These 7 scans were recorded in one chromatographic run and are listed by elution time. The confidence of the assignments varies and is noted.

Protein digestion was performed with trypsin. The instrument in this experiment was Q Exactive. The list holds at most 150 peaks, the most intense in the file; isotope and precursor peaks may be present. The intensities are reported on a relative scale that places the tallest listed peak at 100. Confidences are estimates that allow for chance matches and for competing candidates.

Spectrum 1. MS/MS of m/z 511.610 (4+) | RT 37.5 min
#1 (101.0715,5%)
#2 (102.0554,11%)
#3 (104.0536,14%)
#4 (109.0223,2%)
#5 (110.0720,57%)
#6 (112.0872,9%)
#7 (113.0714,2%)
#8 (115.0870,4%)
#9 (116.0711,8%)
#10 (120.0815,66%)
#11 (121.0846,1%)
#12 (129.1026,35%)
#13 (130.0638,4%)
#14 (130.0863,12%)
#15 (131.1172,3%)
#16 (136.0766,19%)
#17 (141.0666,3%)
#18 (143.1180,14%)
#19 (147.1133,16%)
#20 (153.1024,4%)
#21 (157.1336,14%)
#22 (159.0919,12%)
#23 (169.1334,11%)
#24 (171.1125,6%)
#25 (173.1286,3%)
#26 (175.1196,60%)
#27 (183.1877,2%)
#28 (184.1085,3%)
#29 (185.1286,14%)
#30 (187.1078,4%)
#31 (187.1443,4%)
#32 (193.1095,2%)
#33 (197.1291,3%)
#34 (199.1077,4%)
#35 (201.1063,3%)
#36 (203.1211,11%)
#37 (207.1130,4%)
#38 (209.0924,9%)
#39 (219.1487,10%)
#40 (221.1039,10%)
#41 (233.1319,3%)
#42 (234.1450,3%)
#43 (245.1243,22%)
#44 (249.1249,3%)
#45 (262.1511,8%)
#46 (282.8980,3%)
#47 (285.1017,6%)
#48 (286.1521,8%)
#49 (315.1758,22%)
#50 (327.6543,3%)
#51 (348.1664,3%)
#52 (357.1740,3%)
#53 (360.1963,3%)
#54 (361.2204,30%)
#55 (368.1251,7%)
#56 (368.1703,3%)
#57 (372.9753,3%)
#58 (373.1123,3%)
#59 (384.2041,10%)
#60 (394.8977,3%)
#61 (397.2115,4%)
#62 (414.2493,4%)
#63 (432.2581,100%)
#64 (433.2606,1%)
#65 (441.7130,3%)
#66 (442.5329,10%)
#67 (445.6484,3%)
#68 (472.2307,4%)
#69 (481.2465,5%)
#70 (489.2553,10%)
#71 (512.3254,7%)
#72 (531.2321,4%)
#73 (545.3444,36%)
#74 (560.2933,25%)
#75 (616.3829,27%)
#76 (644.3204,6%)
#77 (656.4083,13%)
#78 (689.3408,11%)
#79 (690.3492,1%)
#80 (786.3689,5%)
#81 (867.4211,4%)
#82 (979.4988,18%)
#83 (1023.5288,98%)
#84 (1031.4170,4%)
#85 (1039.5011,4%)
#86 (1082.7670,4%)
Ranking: unknown
Measured neutral mass: 2042.411 Da

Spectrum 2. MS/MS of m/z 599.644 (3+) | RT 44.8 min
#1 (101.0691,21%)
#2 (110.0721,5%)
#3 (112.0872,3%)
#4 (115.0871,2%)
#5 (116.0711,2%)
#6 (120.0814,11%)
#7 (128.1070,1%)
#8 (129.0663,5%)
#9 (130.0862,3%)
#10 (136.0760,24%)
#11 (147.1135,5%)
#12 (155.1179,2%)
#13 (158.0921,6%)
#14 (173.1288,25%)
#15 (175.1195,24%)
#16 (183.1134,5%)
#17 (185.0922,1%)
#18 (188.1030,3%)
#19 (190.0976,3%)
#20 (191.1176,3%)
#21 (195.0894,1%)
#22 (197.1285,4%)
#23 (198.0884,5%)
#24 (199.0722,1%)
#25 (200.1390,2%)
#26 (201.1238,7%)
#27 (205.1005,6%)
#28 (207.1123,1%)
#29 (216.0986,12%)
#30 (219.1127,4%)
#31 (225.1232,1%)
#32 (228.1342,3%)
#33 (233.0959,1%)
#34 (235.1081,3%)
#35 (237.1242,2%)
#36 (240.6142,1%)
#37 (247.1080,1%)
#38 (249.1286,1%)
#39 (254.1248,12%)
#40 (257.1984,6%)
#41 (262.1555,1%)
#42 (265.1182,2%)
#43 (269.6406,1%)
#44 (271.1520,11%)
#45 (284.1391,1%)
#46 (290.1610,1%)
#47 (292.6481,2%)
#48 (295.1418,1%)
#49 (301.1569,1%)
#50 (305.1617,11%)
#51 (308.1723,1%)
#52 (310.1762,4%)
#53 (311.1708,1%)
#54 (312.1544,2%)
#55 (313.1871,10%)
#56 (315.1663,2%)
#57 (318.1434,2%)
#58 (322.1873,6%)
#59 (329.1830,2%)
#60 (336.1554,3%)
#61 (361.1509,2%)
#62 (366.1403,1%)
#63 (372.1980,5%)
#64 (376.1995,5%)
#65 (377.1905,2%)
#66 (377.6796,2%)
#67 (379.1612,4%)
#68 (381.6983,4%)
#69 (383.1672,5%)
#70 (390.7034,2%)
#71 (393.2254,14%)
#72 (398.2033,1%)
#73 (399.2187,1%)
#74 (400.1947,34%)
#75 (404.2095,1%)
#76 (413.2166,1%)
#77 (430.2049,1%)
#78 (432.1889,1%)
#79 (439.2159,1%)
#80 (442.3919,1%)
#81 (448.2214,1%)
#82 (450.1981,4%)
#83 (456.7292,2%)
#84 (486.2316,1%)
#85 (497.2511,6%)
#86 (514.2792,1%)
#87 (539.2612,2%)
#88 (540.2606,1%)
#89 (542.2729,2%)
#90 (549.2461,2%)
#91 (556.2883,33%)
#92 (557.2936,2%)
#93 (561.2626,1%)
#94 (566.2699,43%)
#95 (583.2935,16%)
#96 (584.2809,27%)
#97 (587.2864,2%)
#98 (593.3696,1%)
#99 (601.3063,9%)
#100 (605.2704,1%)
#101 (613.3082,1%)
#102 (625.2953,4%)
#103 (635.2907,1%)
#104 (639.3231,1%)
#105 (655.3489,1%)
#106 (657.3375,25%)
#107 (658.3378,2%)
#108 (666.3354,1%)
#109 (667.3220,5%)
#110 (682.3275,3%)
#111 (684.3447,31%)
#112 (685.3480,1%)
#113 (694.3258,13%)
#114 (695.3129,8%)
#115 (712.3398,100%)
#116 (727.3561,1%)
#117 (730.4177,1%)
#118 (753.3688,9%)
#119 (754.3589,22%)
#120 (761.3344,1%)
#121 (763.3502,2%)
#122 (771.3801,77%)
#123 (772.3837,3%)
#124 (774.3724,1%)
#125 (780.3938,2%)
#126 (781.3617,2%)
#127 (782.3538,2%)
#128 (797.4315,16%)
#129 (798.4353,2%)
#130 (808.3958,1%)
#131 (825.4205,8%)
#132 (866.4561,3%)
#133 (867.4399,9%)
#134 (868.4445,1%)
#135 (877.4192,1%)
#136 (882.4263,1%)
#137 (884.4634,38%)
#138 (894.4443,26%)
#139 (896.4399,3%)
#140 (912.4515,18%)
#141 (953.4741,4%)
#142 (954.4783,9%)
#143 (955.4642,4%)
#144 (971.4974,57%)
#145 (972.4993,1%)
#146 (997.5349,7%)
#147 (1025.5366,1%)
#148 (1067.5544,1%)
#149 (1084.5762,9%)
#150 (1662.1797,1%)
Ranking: no peptide assigned
Measured neutral mass: 1795.910 Da
A peptide near this m/z would explain some peaks: NREPSQISINTYAFR, charge 3, m/z 599.31; its peaks: y1 175.1195, b2 271.1520, y2 322.1873, y3 393.2254, b3 400.1947, y4 556.2883, b5 584.2809, y5 657.3375, b6 712.3398, y6 771.3801, b7 825.4205, y7 884.4634, b8 912.4515, y8 971.4974, b9 1025.5366, y9 1084.5762

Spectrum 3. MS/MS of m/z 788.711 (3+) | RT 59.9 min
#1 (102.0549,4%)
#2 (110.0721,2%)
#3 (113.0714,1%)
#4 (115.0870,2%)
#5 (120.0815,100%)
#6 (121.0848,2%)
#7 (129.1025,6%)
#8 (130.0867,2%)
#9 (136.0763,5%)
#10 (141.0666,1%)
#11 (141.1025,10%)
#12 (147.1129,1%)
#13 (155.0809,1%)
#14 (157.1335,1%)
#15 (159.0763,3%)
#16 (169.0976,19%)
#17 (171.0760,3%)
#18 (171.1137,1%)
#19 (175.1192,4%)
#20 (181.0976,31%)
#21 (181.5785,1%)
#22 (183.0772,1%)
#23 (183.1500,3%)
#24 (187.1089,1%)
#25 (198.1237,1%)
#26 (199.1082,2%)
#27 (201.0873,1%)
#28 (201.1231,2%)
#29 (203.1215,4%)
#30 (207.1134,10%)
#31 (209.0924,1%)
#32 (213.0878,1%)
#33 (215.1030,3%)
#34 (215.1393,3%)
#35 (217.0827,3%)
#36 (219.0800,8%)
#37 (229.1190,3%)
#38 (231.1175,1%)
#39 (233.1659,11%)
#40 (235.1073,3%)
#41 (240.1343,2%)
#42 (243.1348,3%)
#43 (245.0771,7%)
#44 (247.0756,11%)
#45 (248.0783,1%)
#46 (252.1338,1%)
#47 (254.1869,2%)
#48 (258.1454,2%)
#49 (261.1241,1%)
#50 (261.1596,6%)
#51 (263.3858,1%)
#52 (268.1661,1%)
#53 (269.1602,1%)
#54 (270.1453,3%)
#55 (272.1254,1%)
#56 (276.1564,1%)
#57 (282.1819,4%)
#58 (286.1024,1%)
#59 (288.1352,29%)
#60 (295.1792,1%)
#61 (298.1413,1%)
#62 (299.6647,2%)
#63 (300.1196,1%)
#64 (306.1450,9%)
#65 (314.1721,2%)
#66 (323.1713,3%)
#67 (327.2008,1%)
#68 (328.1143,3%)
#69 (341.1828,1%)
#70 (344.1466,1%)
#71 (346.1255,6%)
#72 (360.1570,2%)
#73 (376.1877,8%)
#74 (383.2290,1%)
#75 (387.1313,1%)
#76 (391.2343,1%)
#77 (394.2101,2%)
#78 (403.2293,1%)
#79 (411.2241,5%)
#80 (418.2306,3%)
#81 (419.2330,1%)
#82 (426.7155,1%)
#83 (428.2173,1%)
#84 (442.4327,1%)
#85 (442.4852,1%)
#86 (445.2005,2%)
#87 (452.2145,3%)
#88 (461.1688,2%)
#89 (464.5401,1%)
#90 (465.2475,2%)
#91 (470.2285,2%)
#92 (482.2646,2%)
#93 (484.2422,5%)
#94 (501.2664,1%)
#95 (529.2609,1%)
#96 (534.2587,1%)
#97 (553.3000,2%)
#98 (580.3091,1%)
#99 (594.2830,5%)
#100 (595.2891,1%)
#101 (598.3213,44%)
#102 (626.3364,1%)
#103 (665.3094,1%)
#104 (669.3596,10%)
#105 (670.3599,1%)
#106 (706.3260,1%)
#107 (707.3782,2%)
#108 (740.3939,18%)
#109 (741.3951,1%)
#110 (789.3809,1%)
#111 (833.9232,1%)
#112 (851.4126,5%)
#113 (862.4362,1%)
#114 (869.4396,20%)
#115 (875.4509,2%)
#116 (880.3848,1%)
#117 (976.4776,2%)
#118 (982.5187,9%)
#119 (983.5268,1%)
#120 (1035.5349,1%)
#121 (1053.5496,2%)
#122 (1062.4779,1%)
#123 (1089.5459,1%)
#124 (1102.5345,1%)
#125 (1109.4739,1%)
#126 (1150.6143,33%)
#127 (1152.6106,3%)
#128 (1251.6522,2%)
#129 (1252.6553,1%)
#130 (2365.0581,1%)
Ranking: no peptide assigned
Measured neutral mass: 2363.111 Da

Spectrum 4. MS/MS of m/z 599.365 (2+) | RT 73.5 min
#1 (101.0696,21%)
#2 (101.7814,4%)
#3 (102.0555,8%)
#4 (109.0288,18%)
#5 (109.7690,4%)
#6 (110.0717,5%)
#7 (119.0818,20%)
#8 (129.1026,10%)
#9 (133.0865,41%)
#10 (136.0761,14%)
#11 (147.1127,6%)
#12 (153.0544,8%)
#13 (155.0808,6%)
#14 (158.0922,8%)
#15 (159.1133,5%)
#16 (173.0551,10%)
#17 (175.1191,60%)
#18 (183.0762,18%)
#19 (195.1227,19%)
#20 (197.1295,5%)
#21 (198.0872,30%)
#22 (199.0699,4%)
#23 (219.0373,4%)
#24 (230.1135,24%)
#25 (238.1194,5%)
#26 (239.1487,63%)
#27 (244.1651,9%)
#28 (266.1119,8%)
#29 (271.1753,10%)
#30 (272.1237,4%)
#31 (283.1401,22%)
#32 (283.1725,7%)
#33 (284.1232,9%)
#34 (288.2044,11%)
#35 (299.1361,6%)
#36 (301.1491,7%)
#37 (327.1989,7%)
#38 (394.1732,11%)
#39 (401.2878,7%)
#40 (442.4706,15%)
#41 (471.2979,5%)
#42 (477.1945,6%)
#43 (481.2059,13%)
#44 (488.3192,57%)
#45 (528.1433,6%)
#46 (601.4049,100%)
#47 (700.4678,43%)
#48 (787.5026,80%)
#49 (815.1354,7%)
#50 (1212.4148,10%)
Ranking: no confident match
Measured neutral mass: 1196.715 Da

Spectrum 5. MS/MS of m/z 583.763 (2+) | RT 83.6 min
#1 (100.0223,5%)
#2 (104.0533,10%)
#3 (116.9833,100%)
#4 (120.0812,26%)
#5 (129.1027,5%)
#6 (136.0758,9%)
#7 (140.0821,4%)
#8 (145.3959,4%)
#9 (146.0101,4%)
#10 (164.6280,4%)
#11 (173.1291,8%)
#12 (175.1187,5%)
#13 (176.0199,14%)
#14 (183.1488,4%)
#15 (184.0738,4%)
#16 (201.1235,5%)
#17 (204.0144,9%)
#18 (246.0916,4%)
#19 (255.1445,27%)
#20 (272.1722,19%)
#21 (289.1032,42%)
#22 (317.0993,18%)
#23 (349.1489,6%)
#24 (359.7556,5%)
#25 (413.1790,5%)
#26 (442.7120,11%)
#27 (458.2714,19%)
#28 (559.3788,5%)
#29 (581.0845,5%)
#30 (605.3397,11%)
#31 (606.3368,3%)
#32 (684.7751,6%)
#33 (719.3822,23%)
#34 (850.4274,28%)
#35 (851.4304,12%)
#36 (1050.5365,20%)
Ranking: not identified
Measured neutral mass: 1165.511 Da

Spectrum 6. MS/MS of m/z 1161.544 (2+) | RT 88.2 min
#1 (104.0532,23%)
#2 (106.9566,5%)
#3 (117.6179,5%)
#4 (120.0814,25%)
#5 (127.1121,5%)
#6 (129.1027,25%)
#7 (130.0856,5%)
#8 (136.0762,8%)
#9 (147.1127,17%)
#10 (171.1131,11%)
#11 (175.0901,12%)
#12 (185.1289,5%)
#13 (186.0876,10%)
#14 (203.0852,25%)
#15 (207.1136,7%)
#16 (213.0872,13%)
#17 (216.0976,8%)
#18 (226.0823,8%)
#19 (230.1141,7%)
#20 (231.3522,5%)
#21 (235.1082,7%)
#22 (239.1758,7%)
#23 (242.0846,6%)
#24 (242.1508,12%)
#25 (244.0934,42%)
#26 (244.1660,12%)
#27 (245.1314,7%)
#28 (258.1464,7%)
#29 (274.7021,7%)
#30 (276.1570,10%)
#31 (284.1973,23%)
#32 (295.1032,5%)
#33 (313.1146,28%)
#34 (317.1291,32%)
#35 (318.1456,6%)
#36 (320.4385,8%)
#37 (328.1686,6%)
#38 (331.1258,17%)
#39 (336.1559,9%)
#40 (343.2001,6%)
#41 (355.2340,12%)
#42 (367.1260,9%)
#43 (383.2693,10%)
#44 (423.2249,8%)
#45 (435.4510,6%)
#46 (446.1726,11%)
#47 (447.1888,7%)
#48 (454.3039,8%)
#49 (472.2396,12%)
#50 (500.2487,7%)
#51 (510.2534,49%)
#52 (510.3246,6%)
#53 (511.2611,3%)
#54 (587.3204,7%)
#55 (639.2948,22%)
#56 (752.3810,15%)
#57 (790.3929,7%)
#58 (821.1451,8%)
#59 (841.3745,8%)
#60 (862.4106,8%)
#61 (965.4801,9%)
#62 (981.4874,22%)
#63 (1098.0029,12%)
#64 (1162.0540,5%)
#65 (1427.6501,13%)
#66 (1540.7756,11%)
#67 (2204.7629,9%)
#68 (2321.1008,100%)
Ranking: unassigned
Measured neutral mass: 2321.073 Da
A peptide near this m/z would explain some peaks: MANESFTLSDMLTQLESFEK, charge 2, m/z 1161.04; its peaks: y1 147.1127, b2 203.0852, y2 276.1570, b3 317.1291, y3 423.2249, b4 446.1726, y4 510.2534, y5 639.2948, y6 752.3810, y8 981.4874

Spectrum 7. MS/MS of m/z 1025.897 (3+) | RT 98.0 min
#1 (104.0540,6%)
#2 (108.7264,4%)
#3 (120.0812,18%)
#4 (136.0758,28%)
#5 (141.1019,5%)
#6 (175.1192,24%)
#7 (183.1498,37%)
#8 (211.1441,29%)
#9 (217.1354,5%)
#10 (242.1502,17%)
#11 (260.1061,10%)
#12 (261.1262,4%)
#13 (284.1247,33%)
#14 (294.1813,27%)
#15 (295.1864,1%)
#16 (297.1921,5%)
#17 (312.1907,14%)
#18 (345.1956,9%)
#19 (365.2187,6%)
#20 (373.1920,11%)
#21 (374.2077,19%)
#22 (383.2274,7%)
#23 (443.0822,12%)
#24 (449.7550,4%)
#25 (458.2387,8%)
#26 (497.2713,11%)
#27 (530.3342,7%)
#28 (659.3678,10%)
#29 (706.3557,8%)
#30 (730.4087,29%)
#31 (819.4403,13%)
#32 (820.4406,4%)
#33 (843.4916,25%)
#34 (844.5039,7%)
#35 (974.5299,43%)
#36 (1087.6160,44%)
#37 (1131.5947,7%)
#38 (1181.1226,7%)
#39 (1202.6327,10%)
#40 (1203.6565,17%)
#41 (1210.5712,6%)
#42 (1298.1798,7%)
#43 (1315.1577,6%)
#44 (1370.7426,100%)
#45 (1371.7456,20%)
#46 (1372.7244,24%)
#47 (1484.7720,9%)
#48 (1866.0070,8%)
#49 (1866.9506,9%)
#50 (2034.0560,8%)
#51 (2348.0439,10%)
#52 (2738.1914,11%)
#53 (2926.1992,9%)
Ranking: unknown
Measured neutral mass: 3074.669 Da